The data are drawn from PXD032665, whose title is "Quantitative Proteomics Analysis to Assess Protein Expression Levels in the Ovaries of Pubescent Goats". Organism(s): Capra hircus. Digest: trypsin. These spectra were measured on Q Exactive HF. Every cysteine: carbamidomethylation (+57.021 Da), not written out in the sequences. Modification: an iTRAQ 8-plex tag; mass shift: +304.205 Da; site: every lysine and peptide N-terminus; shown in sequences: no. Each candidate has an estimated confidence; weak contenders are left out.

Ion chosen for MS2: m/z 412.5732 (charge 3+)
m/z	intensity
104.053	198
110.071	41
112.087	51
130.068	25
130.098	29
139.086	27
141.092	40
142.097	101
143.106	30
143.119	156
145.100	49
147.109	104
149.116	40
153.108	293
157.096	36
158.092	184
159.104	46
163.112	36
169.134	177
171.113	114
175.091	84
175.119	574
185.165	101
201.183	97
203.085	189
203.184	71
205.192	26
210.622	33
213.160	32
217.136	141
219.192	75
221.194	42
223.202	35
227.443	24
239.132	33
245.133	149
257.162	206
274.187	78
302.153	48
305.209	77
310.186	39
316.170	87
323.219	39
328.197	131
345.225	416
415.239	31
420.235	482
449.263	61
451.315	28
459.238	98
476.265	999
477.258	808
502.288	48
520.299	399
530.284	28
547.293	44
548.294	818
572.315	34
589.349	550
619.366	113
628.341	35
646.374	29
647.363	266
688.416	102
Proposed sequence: N[Deamidated]GAVIMAVR
ID confidence: high, 99%
Runners-up: nothing close
Theoretical neutral mass: 1234.7010 Da
Precursor mass error: -2.6 ppm
Share of listed intensity explained: 80%
Backbone bonds with an ion: 8 of 8
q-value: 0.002
Annotation:
M immonium	104.053
R-NH3 immonium	112.087
int. AV-CO	143.119
y1-NH3	158.092
int. AV	171.113
int. MA-CO	175.091
y1	175.119
int. VI-CO	185.165
int. MA	203.085
int. VI	213.160
int. IM-CO	217.136
int. IM	245.133
y2-NH3	257.162
y2	274.187
int. MAV	302.153
int. IMA	316.170
y3-NH3	328.197
y3	345.225
int. AVIM	415.239
b1	420.235
a2	449.263
y4-NH3	459.238
y4	476.265
b2	477.258
a3	520.299
b3-H2O	530.284
b3	548.294
y5-NH3	572.315
y5	589.349
b4	647.363
y6	688.416